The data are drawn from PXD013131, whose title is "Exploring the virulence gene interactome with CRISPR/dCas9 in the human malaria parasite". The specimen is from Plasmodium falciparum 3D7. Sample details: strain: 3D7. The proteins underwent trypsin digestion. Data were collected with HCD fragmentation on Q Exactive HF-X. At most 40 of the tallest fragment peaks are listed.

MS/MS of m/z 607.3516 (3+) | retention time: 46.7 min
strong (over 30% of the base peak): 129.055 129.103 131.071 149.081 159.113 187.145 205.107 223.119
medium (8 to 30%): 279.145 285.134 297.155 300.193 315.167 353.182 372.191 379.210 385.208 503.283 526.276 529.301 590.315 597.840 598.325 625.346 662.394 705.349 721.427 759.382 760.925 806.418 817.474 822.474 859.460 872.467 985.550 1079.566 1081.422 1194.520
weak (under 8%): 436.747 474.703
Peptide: SVIALHNLINNKIENK - 0.90
Modifications: none
Calculated monoisotopic mass: 1819.0316 Da
Precursor error: +0.8 ppm
Bond coverage: 4 of 15
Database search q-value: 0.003
Source protein: 26S proteasome regulatory subunit RPN8, putative (PF3D7_0912900, Q8I323)
Residues: 279-294
Protein's organism: Plasmodium falciparum
Measured neutral mass: 1819.033 Da
Stretches of unproven order: S1-V2, A4-I9, N10-K12, I13-K16
Assigned peaks: 503.283 = y4; 859.460 = y7; 760.925 = y13^2; 817.474 = y14^2; 300.193 = b3; 129.103 = y1-H2O; 372.191 = y3-H2O; 159.113 = a2